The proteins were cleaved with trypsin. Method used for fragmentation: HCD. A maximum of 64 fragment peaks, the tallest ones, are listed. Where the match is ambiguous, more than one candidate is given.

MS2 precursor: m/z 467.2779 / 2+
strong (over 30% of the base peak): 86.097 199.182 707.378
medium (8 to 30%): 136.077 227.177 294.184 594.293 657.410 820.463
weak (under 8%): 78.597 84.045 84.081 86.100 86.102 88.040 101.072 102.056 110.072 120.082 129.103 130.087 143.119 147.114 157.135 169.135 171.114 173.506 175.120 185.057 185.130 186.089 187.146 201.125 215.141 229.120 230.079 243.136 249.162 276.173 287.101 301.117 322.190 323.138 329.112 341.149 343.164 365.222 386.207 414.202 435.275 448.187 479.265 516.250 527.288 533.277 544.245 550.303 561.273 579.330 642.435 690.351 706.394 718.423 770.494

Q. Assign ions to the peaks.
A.
86.097: imm L/I
199.182: a2
707.378: y6
820.463: y7
594.293: y5
227.177: b2
294.184: y2
414.202: internal IDNA
479.265: y4
129.103: y1-H2O
147.114: y1
120.082: imm F
301.117: internal DNA
343.164: internal IDN
365.222: y3
84.081: imm K-NH3
130.087: y1-NH3
448.187: internal DNAF
229.120: internal ID
88.040: imm D
201.125: internal ID-CO
186.089: internal NA
690.351: y6-NH3
276.173: y2-H2O

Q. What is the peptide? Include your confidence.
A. IIIDNAFK (prob. 99%)
Probably co-isolated: DNGVDIFR [z=2] - y1 175.120, b2 230.079, b3 287.101, y2 322.190, y3 435.275, y4 550.303, y6 706.394